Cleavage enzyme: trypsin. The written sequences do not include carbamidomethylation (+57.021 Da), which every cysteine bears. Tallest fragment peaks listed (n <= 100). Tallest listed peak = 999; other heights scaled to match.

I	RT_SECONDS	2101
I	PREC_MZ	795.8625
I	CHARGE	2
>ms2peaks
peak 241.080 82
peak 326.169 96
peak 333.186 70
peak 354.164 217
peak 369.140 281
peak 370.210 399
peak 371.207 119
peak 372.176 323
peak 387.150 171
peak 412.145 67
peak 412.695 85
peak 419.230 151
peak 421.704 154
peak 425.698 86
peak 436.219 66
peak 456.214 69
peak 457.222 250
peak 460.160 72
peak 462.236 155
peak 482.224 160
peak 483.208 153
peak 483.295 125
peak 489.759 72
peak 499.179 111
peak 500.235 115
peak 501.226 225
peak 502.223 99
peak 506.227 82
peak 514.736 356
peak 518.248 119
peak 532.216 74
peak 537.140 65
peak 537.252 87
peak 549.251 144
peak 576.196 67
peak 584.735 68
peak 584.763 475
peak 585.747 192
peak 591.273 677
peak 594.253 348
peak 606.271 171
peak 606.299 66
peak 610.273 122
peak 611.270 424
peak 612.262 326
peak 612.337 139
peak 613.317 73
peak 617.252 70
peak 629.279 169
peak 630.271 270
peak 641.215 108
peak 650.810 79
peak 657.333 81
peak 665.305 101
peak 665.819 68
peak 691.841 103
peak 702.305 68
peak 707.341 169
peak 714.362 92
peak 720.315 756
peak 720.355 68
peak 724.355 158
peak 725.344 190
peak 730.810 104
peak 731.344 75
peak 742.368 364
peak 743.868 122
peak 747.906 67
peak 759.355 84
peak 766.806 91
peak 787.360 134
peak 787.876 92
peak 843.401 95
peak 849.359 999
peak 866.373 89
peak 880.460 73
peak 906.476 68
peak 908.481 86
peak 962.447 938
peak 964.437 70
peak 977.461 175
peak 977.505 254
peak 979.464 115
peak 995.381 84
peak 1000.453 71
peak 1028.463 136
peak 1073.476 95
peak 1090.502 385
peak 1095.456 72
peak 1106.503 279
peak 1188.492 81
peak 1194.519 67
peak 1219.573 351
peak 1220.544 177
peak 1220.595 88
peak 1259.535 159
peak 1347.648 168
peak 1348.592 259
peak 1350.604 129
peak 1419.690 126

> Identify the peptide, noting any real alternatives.
1. ELEEQLEEEESAR (99%)

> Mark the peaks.
* 333.186 = y3
* 354.164 = b3-H2O
* 369.140 = internal EEQ-H2O
* 372.176 = b3
* 387.150 = internal EEQ
* 462.236 = y4
* 483.208 = b4-H2O
* 500.235 = internal LEEQ
* 501.226 = b4
* 537.252 = y9-NH3++
* 591.273 = y5
* 610.273 = y10++
* 611.270 = b5-H2O
* 612.262 = b5-NH3
* 629.279 = b5
* 702.305 = y6-H2O
* 720.315 = y6
* 724.355 = b6-H2O
* 725.344 = b6-NH3
* 731.344 = y12++
* 742.368 = b6
* 787.360 = precursor-NH3++
* 849.359 = y7
* 962.447 = y8
* 1000.453 = b8
* 1073.476 = y9-NH3
* 1090.502 = y9
* 1348.592 = y11

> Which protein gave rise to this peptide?
Myosin-9 (MYH9, P35579), residues 947 to 959.

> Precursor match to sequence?
The m/z calculates to 795.8601, so the error is +3.0 ppm.

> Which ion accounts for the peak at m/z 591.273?
Assignment for m/z 591.273: y5, i.e. the last 5 residues (EESAR), charge 1+.

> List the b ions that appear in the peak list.
b3, b4, b5, b6 and b8.